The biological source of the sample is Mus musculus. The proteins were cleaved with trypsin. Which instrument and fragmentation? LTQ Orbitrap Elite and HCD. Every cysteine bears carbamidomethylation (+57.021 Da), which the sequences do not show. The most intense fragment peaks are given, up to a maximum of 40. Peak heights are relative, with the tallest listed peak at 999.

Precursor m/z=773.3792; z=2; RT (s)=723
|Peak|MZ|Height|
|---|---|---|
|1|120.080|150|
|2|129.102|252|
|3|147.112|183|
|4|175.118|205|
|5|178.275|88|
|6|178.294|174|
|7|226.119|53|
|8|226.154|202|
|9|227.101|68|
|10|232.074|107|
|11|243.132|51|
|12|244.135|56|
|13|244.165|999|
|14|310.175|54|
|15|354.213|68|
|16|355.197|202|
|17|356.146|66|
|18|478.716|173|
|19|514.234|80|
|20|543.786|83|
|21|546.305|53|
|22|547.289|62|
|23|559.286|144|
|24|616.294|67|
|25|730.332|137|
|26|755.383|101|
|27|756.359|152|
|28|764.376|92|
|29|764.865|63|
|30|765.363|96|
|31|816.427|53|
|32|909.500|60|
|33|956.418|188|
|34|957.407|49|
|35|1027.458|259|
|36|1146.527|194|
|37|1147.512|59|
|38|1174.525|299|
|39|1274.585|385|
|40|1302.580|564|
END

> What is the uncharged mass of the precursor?
1544.744 Da, found by subtracting 1.00728 from the m/z and multiplying the difference by 2.

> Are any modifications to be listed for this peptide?
Nope.

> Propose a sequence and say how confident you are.
ACLDRNPEAFQPK
Confidence in the match: near certain
Other contenders: none found

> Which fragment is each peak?
120.080 (F immonium), 129.102 (y1-H2O), 147.112 (y1), 226.119 (QP internal), 226.154 (y2-H2O), 227.101 (PE internal), 232.074 (b2), 244.165 (y2), 354.213 (y3-H2O), 355.197 (y3-NH3), 478.716 (b8++), 514.234 (b9++), 543.786 (y9++), 730.332 (b6), 764.376 (precursor-H2O++), 764.865 (precursor-NH3++), 765.363 (precursor-NH3++ 13C), 816.427 (y7), 956.418 (b8), 1027.458 (b9), 1146.527 (a10), 1174.525 (b10), 1274.585 (a11), 1302.580 (b11)